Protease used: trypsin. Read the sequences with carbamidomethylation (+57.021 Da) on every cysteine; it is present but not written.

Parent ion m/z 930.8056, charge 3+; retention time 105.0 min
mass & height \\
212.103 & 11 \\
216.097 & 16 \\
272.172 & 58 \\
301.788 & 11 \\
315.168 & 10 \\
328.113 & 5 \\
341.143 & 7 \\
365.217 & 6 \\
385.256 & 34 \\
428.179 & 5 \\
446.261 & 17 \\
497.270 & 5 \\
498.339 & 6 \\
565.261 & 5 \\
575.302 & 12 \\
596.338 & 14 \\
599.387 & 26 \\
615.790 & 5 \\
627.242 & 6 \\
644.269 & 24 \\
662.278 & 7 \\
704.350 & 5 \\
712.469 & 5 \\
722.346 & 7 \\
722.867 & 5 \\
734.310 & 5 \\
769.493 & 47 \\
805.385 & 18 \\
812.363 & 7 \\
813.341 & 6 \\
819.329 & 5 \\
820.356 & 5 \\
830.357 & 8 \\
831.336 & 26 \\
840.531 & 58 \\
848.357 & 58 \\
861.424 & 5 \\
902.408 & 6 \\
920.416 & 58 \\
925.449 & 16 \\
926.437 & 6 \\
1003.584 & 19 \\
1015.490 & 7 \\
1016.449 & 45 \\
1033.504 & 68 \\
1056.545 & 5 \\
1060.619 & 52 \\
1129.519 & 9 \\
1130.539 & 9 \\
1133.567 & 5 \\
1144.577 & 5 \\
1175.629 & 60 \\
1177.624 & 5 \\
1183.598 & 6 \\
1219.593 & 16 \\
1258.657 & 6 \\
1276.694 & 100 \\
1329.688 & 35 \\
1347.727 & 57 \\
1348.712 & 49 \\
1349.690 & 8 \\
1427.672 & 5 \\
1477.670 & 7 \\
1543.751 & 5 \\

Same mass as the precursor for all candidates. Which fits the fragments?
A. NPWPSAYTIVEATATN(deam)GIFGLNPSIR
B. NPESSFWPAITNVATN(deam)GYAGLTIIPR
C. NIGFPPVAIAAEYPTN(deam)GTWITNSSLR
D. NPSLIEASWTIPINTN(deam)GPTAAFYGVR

B fits best.

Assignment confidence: 99%
Labelled peaks:
- b2, 212.103
- int. TN, 216.097
- y2, 272.172
- int. TNV, 315.168
- b3, 341.143
- y3, 385.256
- b4, 428.179
- int. PAITN, 497.270
- y4, 498.339
- int. PAITNV, 596.338
- y5, 599.387
- b6-H2O, 644.269
- b6, 662.278
- y6, 712.469
- int. PESSFW, 734.310
- y7, 769.493
- b7-H2O, 830.357
- b7-NH3, 831.336
- y8, 840.531
- b7, 848.357
- y9, 1003.584
- b9, 1016.449
- y10, 1060.619
- b10, 1129.519
- y11, 1175.629
- y12, 1276.694
- y25-H2O 2+, 1329.688
- y13, 1347.727